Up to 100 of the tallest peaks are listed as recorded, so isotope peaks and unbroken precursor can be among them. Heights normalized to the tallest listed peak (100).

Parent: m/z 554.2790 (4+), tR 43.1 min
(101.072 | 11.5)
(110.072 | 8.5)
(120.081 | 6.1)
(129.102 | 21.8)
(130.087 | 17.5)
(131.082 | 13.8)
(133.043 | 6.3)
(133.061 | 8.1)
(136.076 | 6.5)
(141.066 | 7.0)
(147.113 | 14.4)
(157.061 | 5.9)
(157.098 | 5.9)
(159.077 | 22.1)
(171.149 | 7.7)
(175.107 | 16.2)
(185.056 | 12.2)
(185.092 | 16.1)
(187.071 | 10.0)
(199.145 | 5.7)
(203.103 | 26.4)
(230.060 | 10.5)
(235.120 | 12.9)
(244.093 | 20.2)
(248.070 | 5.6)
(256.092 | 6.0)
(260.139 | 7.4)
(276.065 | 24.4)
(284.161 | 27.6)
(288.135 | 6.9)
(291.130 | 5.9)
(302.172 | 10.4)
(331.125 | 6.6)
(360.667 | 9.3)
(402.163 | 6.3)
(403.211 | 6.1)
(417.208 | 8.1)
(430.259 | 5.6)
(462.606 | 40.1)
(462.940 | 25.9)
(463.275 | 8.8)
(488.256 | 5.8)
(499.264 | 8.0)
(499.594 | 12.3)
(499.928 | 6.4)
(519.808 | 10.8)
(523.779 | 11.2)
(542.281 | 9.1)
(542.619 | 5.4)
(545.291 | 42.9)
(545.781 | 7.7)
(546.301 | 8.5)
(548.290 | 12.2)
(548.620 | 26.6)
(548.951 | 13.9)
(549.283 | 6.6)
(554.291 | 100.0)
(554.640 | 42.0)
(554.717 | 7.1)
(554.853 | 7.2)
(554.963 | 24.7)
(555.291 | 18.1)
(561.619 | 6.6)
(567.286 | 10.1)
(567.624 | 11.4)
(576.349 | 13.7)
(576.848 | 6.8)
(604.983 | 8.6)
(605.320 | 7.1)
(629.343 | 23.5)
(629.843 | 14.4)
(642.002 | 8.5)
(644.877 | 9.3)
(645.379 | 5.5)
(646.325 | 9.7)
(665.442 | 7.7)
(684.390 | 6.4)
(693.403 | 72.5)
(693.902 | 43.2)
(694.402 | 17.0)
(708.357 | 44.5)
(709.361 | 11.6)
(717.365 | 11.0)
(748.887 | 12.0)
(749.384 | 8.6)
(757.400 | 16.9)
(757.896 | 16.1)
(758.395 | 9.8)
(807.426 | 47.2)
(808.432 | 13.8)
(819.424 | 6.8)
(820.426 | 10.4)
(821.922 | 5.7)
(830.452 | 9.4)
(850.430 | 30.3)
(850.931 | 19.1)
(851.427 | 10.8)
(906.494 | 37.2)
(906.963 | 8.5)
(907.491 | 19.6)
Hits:
* ASDQLGEQQGRPFSSTHAAVK (highly likely)
Modifications: none; Chemical formula: C93H148N30O33; Explained intensity: 24%; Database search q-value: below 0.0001; Taxon: Mus musculus
Annotated peaks: [(147.113, "y1"), (629.343, "y12^2+"), (757.400, "y14^2+"), (821.922, "y15^2+"), (548.290, "y15^3+"), (850.430, "y16^2+"), (567.286, "y16^3+"), (906.963, "y17^2+"), (604.983, "y17^3+"), (159.077, "b2"), (402.163, "b4"), (129.102, "y1-H2O"), (130.087, "y1-NH3"), (748.887, "y14-NH3^2+"), (141.066, "b2-H2O"), (256.092, "b3-H2O"), (131.082, "a2"), (331.125, "int SDQ"), (101.072, "Imm-Q"), (110.072, "Imm-H"), (120.081, "Imm-F"), (567.624, "y16^3+ M+1"), (605.320, "y17^3+ M+1"), (629.843, "y12^2+ M+1"), (749.384, "y14-NH3^2+ M+1"), (757.896, "y14^2+ M+1"), (758.395, "y14^2+ M+2"), (850.931, "y16^2+ M+1"), (851.427, "y16^2+ M+2")]
Probable second peptide in the scan: HALHC[Carbamidomethyl]TILASAGQQR [z=3] - y4 488.256, y6 646.325, y7 717.365, y8 830.452

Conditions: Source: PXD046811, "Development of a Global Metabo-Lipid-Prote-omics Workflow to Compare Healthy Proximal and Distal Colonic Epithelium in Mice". The biological material was derived from Mus musculus. Digestion of the proteins employed trypsin. MS instrument: Q Exactive HF-X | fragmentation: HCD.